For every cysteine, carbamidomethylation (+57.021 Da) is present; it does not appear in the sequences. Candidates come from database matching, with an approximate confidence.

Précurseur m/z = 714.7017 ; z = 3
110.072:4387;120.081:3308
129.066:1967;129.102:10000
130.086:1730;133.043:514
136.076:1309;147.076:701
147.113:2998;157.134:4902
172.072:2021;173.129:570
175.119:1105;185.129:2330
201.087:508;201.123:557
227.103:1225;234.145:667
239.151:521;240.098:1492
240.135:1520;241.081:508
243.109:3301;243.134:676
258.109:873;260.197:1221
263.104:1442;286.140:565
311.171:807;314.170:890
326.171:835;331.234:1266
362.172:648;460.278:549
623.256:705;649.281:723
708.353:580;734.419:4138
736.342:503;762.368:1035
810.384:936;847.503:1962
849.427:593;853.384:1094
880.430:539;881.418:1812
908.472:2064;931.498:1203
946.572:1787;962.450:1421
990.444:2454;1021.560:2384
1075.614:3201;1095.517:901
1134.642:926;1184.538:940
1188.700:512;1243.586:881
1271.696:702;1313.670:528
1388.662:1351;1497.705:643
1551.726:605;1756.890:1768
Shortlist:
* EQKPEVCHLLGDYLEAIK	99%
PTMs: only the fixed ones
Explained intensity: 45%
Cleavages seen: 10 of 17
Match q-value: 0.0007
Measured neutral mass: 2141.083 Da
Fragment annotation: [(110.072, "Imm-H"), (129.102, "y1-H2O+"), (130.086, "y1-NH3+"), (133.043, "Imm-C(cam)"), (136.076, "Imm-Y"), (147.113, "y1+"), (240.098, "b2-H2O+"), (241.081, "b2-NH3+"), (258.109, "b2+"), (260.197, "y2+"), (286.140, "internal LGD"), (314.170, "internal LEA"), (326.171, "internal PEV"), (331.234, "y3+"), (460.278, "y4+"), (623.256, "internal PEVCH"), (736.342, "internal PEVCHL"), (853.384, "b7-H2O+"), (908.472, "y8+"), (990.444, "b8-H2O+"), (1021.560, "y9+"), (1134.642, "y10+"), (1271.696, "y11+"), (1388.662, "b12-H2O+"), (1551.726, "b13-H2O+"), (1756.890, "y15+")]

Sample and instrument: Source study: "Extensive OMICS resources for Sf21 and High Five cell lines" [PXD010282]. The study's record names Spodoptera frugiperda and Trichoplusia ni. Recorded for this sample: strain: Sf21; material: cells; extract: tryptic peptides, high pH reversed-phase prefractionated; method: MaxQuant Andromeda peak list, HCD FTMS. Peptides were produced with trypsin as the protease. Note that fragments of known charge are reported as if singly charged.